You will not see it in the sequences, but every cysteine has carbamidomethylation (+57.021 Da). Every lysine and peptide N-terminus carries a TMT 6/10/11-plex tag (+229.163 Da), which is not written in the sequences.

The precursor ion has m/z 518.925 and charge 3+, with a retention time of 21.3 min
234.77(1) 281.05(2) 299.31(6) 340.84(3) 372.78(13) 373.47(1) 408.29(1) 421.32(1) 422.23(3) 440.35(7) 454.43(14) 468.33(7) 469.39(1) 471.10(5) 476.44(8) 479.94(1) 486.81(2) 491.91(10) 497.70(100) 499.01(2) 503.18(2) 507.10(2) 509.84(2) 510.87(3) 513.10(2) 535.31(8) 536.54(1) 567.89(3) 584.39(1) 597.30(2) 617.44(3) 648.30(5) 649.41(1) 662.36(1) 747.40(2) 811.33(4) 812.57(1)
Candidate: THEM[Oxidation]YLNVM[Oxidation]R
Confidence: near certain
Alternative assignments: none
PTMs: oxidation on M4 and oxidation on M9; Monoisotopic mass: 1553.7533 Da; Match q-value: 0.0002; From protein: Phosphatidylinositol 3-kinase catalytic subunit type 3 (PIK3C3, Q8NEB9); Position in protein: 513-522; Precursor neutral mass: 1553.753 Da; Residues whose order the peaks leave open: T1-H2, M9-R10
Peak assignments:
- 299.31: b3 2+
- 372.78: b4 2+
- 440.35: a2
- 454.43: b5 2+
- 468.33: b2
- 469.39: b2 iso1
- 510.87: b6 2+
- 513.10: p-H2O 3+
- 535.31: y4
- 567.89: b7 2+
- 617.44: b8 2+
- 648.30: y5
- 649.41: y5 iso1
- 811.33: y6

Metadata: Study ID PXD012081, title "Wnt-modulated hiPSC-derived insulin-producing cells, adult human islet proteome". The sample was sourced from Homo sapiens. The sample: run type: fraction series; material: hiPSC-derived pancreatic endocrine cells and adult pancreatic islets (mixed in TMT pool); extract: basic pH reversed-phase peptide fraction. The proteins had been digested by trypsin. How were the spectra acquired? On Orbitrap Fusion, using CID. Fragment m/z values are accurate only to about 0.5.